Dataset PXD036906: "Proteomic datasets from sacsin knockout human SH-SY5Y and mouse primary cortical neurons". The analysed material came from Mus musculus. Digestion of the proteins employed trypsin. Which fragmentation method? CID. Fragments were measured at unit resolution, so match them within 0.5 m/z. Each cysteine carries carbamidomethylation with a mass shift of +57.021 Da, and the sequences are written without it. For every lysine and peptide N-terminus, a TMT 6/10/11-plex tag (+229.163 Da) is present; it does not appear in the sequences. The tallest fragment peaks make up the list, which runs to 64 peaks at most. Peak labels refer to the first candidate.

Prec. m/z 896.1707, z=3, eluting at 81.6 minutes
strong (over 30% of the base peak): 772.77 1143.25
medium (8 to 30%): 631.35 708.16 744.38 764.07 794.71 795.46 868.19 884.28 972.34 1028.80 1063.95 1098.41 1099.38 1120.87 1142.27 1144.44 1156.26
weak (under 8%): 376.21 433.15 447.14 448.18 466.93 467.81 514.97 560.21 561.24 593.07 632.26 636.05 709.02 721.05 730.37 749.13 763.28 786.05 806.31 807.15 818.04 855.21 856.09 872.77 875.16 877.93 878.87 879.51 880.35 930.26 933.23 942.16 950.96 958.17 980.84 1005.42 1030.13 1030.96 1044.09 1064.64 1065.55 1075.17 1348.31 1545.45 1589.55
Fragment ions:
376.21: y1 +K
447.14: y2 +A
560.21: y3 +L
631.35: y4 +A
744.38: y5 +L
1098.41: y8 +PAW
708.16: y11^2 +STE
806.31: y13^2 +PV
933.23: b6
730.37: b12^2
794.71: b13^2 +E
878.87: b15^2 +PA
972.34: b16^2 +W
1028.80: b17^2 +L
1063.95: b18^2 +A
1120.87: b19^2 +L
1156.26: b20^2 +A
448.18: y2 M+1
561.24: y3 M+1
632.26: y4 M+1
1099.38: y8 M+1
Candidates, best first:
1. RFSTPDAAPVSTEPAWLALAK | 0.99
PTMs: only the fixed ones
Formula: C118[13C]8H198N28[15N]2O34
Backbone bonds with an ion: 11 of 20
Observed mass: 2685.490 Da